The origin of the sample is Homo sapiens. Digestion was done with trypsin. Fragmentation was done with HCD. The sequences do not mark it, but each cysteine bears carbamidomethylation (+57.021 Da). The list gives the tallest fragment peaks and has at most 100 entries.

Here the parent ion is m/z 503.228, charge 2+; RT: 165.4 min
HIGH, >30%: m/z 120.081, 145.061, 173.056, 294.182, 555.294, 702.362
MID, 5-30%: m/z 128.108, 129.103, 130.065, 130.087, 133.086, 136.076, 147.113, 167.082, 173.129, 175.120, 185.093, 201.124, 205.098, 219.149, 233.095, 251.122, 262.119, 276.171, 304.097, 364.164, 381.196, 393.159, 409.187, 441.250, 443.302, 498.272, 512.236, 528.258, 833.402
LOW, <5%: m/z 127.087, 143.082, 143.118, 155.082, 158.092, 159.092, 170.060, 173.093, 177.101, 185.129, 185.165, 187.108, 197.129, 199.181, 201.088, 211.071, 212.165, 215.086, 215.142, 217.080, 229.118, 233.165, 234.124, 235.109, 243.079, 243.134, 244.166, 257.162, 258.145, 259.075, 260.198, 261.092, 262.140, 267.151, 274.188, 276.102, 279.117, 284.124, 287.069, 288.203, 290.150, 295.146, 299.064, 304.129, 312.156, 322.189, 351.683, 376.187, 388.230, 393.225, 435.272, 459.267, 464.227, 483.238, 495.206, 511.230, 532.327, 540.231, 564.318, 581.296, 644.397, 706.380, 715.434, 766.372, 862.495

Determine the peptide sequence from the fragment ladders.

Precursor: m/z 503.228; charge: 2+; neutral mass: 1004.441 Da.

y series, C-terminal residue first, counted from water plus a proton (19.018):
y1 147.113: +128.095 = K
y2 294.182: +147.069 = F
y3 441.250: +147.068 = F
y4 498.272: +57.022 = G
y5 555.294: +57.022 = G
y6 702.362: +147.068 = F
y7 833.402: +131.040 = M
Final y -> MH+: 172.05 = perhaps D + G (order unknown)

b series from the N-terminal end, starting value H+ (1.007):
b? 173.056: +172.049 = perhaps D + G (order unknown)
b? 304.097: +131.041 = M

So far the sequence reads <172.049>MFGGFFK, with masses in place of the unread parts.

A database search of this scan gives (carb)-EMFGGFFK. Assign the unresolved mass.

(carb)-E accounts for the 172.049 gap (calc. 172.048).
Its calculated mass is 1004.443 Da, and the precursor gives 1004.441.

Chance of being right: 99%
Fragment assignments: [(173.056, "b1"), (120.081, "immonium F"), (555.294, "y5"), (702.362, "y6"), (145.061, "a1"), (294.182, "y2"), (262.119, "internal FGG"), (833.402, "y7"), (147.113, "y1"), (129.103, "y1-H2O"), (498.272, "y4"), (130.087, "y1-NH3"), (409.187, "internal FGGF"), (276.171, "y2-H2O"), (251.122, "internal MF-CO"), (441.250, "y3"), (304.097, "b2"), (205.098, "internal FG"), (393.159, "internal MFGG"), (351.683, "y6²⁺"), (279.117, "internal MF"), (276.102, "a2"), (267.151, "internal FF-CO"), (295.146, "internal FF"), (177.101, "internal FG-CO")]